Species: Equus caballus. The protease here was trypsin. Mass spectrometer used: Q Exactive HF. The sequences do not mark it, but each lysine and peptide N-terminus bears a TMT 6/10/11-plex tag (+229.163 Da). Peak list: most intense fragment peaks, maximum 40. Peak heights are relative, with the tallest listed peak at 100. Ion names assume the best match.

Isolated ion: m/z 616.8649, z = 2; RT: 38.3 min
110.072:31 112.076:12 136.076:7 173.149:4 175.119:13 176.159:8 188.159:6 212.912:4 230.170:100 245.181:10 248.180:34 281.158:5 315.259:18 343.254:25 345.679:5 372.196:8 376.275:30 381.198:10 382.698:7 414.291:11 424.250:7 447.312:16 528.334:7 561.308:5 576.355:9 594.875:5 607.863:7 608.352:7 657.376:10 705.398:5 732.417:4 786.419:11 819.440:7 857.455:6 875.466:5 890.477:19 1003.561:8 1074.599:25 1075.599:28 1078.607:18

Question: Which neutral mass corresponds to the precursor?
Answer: 1231.715 Da, calculated as (m/z − 1.00728) × 2.

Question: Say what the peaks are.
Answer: {"tag ion": 230.170, "a1": 315.259, "b1": 343.254, "y1": 376.275, "b2": 414.291, "y2": 447.312, "b3": 528.334, "y3": 576.355, "p-H2O++": 607.863, "p-NH3++": 608.352, "b4": 657.376, "y4": 705.398, "b5": 786.419, "y5": 819.440, "b6": 857.455, "y6": 890.477}

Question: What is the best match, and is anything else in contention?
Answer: LANEEAK
Posterior probability: 99%

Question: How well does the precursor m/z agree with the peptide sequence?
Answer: Expected m/z 616.8662; deviation -2.1 ppm.